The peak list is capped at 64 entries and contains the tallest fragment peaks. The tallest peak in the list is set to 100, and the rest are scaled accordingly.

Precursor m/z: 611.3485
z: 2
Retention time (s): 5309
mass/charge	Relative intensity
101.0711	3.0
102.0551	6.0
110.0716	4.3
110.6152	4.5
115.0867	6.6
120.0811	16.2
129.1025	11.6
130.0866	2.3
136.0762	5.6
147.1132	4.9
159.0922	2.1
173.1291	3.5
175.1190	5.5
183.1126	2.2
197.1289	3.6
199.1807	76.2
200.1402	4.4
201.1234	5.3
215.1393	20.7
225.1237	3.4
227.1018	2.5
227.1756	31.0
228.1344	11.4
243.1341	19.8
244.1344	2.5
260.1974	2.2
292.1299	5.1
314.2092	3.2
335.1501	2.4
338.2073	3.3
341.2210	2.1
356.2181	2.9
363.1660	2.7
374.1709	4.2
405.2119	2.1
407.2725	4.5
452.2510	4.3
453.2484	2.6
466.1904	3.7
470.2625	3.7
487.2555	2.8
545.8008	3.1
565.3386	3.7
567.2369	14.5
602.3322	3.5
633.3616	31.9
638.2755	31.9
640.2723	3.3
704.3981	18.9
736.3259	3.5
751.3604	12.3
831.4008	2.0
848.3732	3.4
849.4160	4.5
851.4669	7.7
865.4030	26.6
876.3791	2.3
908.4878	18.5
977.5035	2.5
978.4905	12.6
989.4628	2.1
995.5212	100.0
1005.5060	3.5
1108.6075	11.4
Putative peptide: ILSGFAPEFLK (high, 99%)
Mass error: +1.6 ppm
Explained intensity: 62%
Observed mass: 1220.682 Da
Residues whose order the peaks leave open: P7-F9
Labelled peaks:
102.0551 immonium E
120.0811 immonium F
129.1025 y1-H2O
130.0866 y1-NH3
147.1132 y1
173.1291 int. LS-CO
183.1126 int. LS-H2O
199.1807 a2
201.1234 int. LS
227.1018 int. PE
227.1756 b2
260.1974 y2
292.1299 int. SGF
314.2092 b3
363.1660 int. SGFA
374.1709 int. PEF
405.2119 int. LSGF
487.2555 int. PEFL
545.8008 y10-H2O^2
633.3616 y5
704.3981 y6
851.4669 y7
908.4878 y8
977.5035 y9-H2O
978.4905 y9-NH3
995.5212 y9
1108.6075 y10

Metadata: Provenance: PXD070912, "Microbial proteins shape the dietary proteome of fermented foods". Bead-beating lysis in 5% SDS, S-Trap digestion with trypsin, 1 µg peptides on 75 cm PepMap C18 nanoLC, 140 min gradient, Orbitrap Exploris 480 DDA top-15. Proteins were proteolysed with trypsin. Precursors were fragmented using HCD; instrument: Orbitrap Exploris 480.